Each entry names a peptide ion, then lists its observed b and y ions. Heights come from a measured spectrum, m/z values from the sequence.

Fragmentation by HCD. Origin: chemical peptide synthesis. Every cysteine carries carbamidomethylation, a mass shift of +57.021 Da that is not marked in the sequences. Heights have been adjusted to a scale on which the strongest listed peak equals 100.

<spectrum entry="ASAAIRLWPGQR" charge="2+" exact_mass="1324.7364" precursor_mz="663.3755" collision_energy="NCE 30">
<mz>159.076 175.119 230.114 301.151 414.235 457.252 513.304 548.822 570.336 643.331 683.420 756.415 869.499 1023.573 1151.632</mz>
<i>8 92 21 44 7 92 6 6 24 60 20 55 100 17 73</i>
<annotation>"b2" "y1" "b3" "b4" "b5" "y4" "y8^2" "y9^2" "b6" "y5" "b7" "y6" "b8" "b10" "b11"</annotation>
</spectrum>

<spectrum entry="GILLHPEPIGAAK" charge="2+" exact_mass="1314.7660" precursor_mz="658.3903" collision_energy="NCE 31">
<mz>147.113 171.113 218.150 284.197 289.187 346.208 391.724 397.281 460.253 514.300 516.795 534.340 556.345 573.338 629.880 685.388 760.435 782.441 857.488 919.500 970.572 1027.594 1032.584 1098.631 1145.668 1169.668</mz>
<i>11 9 9 41 3 10 3 5 28 2 4 30 33 8 1 6 5 100 1 25 3 5 7 8 2 6</i>
<annotation>"y1" "b2" "y2" "b3" "y3" "y4" "y8^2" "b4" "y9^2" "b10^2" "y10^2" "b5" "y6" "y11^2" "y12^2" "y7" "b7" "y8" "b8" "y9" "b9" "b10" "y10" "b11" "y11" "b12"</annotation>
</spectrum>

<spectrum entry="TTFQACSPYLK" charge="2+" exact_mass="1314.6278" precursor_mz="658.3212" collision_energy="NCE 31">
<mz>147.113 203.103 260.197 350.171 384.191 423.260 478.230 483.739 520.313 549.267 557.273 607.345 767.376 838.413 966.471 1113.540 1214.587</mz>
<i>15 26 11 2 2 3 4 3 42 5 7 21 42 100 37 38 2</i>
<annotation>"y1" "b2" "y2" "b3" "y6^2" "y3" "b4" "y8^2" "y4" "b5" "y9^2" "y5" "y6" "y7" "y8" "y9" "y10"</annotation>
</spectrum>

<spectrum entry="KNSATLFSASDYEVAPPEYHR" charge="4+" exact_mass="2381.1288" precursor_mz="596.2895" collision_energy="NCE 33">
<mz>175.119 243.145 312.178 330.177 351.172 381.711 399.698 401.214 425.227 435.217 475.241 502.262 604.284 615.346 701.337 762.414 798.389 849.446 869.426 920.484 968.495 1097.537 1104.516 1122.543</mz>
<i>66 7 8 5 26 1 87 7 2 5 18 21 10 46 50 10 100 4 33 2 14 5 2 3</i>
<annotation>"y1" "b2" "y2" "b3" "y5^2" "b7^2" "y6^2" "b4" "b8^2" "y7^2" "y3" "b5" "y4" "b6" "y5" "b7" "y6" "b8" "y7" "b9" "y8" "y9" "b20^2" "b11"</annotation>
</spectrum>

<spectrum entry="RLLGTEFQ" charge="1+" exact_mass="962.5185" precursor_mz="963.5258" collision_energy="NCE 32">
<mz>147.076 270.192 294.145 383.277 440.298 541.346 670.388 817.457</mz>
<i>13 14 31 14 8 9 100 54</i>
<annotation>"y1" "b2" "y2" "b3" "b4" "b5" "b6" "b7"</annotation>
</spectrum>

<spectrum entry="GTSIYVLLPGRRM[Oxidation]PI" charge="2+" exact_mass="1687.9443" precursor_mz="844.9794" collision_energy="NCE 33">
<mz>159.076 229.155 246.108 359.193 421.737 478.279 522.256 532.291 534.821 584.355 621.324 657.388 665.887 688.392 730.906 734.408 842.466 847.492 955.551 1068.635 1157.668 1167.703 1313.769 1330.766</mz>
<i>7 26 22 44 11 11 37 15 7 7 30 100 11 11 48 56 30 15 11 11 11 11 19 15</i>
<annotation>"b2" "y2" "b3" "b4" "y7^2" "y8^2" "b5" "y4" "y9^2" "y10^2" "b6" "b12^2" "y11^2" "y5" "b13^2" "b7" "y7" "b8" "y8" "y9" "b11" "y10" "b12" "y11"</annotation>
</spectrum>

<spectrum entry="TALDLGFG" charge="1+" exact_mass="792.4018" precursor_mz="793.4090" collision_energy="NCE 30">
<mz>173.092 223.108 280.129 286.176 393.213 401.203 508.240 514.287 571.309 621.324 718.377</mz>
<i>16 11 10 8 27 100 13 68 67 21 69</i>
<annotation>"b2" "y2" "y3" "b3" "y4" "b4" "y5" "b5" "b6" "y6" "b7"</annotation>
</spectrum>

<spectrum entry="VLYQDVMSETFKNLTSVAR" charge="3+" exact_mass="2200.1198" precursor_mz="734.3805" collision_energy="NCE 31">
<mz>175.119 213.160 246.156 345.224 376.223 432.257 444.767 533.304 568.825 619.309 633.346 646.388 676.862 742.382 760.431 791.917 849.417 888.526 913.459 978.493 994.991 1035.595 1051.533 1136.642 1265.685 1352.717 1483.757</mz>
<i>9 49 3 2 4 8 5 17 7 3 5 10 22 46 25 29 100 15 57 5 98 11 14 15 8 19 11</i>
<annotation>"y1" "b2" "y2" "y3" "b3" "y4" "y8^2" "y5" "y10^2" "b5" "y11^2" "y6" "y12^2" "y13^2" "y7" "y14^2" "b7" "y8" "y16^2" "b17^2" "y17^2" "y9" "y18^2" "y10" "y11" "y12" "y13"</annotation>
</spectrum>